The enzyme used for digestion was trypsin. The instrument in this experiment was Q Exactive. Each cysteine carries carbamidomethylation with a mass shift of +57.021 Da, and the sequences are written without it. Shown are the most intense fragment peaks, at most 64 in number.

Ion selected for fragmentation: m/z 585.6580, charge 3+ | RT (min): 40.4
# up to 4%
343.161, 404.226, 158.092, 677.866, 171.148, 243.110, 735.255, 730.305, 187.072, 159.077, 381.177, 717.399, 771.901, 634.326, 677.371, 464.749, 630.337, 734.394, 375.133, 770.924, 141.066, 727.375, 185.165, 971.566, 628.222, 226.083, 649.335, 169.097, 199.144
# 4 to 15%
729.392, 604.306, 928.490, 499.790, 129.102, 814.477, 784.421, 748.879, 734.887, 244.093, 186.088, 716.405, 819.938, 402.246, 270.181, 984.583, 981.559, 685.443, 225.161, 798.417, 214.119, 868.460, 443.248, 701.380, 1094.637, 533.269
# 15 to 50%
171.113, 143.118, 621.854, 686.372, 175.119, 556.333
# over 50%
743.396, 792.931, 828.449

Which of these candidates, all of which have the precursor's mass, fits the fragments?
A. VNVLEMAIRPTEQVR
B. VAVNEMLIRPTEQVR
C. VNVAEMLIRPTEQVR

Option B, VAVNEMLIRPTEQVR.

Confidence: 99%
Peaks accounted for: {"y1 +R": 175.119, "y3 +QV": 402.246, "y6 +PTE": 729.392, "y7++ +R": 443.248, "y8++ +I": 499.790, "y9++ +L": 556.333, "y10++ +M": 621.854, "y11++ +E": 686.372, "y12++ +N": 743.396, "y13++ +V": 792.931, "y14++ +A": 828.449, "b2 +VA": 171.113, "b3 +V": 270.181, "b12++": 677.371, "y1-NH3": 158.092, "y7-NH3": 868.460, "y9-NH3": 1094.637, "y11-NH3++": 677.866, "y12-H2O++": 734.394, "y12-NH3++": 734.887, "y13-NH3++": 784.421, "y14-NH3++": 819.938, "a2": 143.118, "int VN": 214.119, "int NE-H2O": 226.083, "int NE": 244.093, "int VNE": 343.161, "int NEM": 375.133}